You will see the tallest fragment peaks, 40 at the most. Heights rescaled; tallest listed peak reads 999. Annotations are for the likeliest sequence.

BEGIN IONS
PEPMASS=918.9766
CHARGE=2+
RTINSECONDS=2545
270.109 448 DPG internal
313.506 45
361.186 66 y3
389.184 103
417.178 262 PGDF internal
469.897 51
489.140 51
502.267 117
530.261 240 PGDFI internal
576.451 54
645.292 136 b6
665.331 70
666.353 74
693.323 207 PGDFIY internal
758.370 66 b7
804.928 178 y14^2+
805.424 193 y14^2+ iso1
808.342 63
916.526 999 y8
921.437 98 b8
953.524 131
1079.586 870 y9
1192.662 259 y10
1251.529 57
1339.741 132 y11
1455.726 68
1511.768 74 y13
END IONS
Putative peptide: LDPGDFIYPLFVVEGR
Reliability: probable, 90%
Alternative assignments: -
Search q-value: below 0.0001
Observed mass: 1835.939 Da
Order taken from the database: L1-D2, G4-D5, P9-V13, E14-R16

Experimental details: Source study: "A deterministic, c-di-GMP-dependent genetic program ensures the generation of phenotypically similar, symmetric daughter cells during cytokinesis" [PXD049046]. The material is from Myxococcus xanthus. Sample conditions: material: cells; treatment: biotin 100 µM and cephalexin 35 µg/ml; time: 4 h; medium: 1% CTT liquid medium; extract: streptavidin enrichment of biotinylated proteins, on-bead tryptic digest. The protease used was trypsin. Recorded with HCD fragmentation (instrument: Orbitrap Exploris 480).